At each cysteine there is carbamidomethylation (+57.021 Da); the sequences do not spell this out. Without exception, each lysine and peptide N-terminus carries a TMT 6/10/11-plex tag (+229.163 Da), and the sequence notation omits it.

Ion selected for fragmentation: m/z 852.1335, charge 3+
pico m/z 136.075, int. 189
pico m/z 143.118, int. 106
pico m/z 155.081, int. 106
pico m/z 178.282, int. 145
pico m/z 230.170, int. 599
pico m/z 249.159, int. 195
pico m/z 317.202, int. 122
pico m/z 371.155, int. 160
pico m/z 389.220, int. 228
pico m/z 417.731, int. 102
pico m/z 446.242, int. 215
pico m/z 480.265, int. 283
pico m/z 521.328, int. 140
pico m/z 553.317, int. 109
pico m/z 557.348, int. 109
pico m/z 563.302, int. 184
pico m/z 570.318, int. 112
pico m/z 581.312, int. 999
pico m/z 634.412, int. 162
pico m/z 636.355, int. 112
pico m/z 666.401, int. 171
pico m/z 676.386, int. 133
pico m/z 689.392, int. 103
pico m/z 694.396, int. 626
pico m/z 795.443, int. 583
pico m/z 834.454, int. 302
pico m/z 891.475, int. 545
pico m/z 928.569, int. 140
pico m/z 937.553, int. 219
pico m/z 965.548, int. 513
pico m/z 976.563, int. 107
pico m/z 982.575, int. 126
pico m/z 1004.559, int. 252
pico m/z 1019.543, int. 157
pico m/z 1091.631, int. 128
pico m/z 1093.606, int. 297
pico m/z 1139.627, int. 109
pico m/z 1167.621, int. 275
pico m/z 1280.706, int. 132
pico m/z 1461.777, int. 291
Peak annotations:
y5	928.569
y6 +Y	1091.631
y10	1461.777
b1 +S	317.202
b2 +Y	480.265
b3 +T	581.312
b4 +I	694.396
b5 +T	795.443
b7 +GL	965.548
b8 +Q	1093.606
b3-H2O	563.302
b4-H2O	676.386
b6-H2O	834.454
a3	553.317
a4	666.401
a7	937.553
int. PG	155.081
int. PGTD	371.155
int. YK	521.328
int. YKI	634.412
int. DYK	636.355
int. PGTDYK	891.475
imm(Y)	136.075
tag ion	230.170
Peptide candidates:
1. SYTITGLQPGTDYKIYLY (0.99)
Modified residues: only the fixed ones
Molecular formula: C115[13C]8H186N22[15N]2O34
Calculated mass: 2553.3772 Da
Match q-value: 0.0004
Measured neutral mass: 2553.379 Da
Order not fixed by the main ion series: G6-L7, P9-D12, K14-Y18

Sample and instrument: The study's record names Canis lupus familiaris and Angiostrongylus vasorum. The sample was digested using trypsin. Setup: Orbitrap Fusion Lumos, HCD.